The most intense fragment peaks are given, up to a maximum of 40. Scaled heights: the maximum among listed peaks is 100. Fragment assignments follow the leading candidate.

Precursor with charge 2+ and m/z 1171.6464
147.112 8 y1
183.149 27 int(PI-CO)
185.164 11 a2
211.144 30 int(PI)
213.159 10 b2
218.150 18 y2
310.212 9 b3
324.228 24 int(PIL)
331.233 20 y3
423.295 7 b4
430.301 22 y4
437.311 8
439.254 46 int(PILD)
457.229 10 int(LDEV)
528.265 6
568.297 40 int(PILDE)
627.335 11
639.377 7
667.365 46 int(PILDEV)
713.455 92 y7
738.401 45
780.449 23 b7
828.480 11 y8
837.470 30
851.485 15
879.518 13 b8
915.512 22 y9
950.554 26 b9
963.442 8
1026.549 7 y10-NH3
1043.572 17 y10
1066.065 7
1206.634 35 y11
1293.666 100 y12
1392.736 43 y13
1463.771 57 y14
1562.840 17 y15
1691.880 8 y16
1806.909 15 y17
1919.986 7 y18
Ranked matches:
- LVPILDEVAVSYQSDPSVVIAK 0.99
Modifications: none; Elemental formula: C107H176N24O34; Precursor error: +0.1 ppm; Bond coverage: 18 of 21; Precursor neutral mass: 2341.278 Da; Stretches of unproven order: L1-V2, P16-V18

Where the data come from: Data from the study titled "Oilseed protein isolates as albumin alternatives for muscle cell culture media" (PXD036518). Sample conditions: organism: Brassica napus; material: rapeseed protein isolate; extract: alkaline extraction, acid precipitation, soluble at pH 7.2, ultrafiltration 3 kDa. Enzyme: trypsin. Fragmentation was carried out by HCD, with Orbitrap Exploris 480 as the instrument.